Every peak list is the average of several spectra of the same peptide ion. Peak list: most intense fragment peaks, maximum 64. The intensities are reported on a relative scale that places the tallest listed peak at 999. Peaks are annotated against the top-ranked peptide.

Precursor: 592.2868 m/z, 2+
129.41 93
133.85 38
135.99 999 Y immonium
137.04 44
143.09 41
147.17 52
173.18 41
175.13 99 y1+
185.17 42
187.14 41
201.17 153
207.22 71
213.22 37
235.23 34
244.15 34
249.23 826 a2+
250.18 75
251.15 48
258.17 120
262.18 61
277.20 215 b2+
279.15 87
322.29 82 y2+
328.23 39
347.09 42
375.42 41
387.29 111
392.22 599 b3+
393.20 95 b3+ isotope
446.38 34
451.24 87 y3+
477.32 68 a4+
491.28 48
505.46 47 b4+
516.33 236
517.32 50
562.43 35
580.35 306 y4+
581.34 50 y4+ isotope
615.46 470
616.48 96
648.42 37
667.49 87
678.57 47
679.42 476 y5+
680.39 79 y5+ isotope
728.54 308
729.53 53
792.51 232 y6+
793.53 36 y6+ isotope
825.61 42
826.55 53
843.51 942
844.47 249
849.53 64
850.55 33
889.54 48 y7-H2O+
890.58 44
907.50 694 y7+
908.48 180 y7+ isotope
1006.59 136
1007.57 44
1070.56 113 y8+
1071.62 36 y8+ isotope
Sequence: LYDIVEEM[Oxidation]R - firm
Theoretical neutral mass: 1182.5591 Da | Bonds covered: 8 of 8 | Stretches of unproven order: none

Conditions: The sample comes from Zea mays. Fragmentation used: HCD. Expect fragment mass errors of up to 0.5 m/z.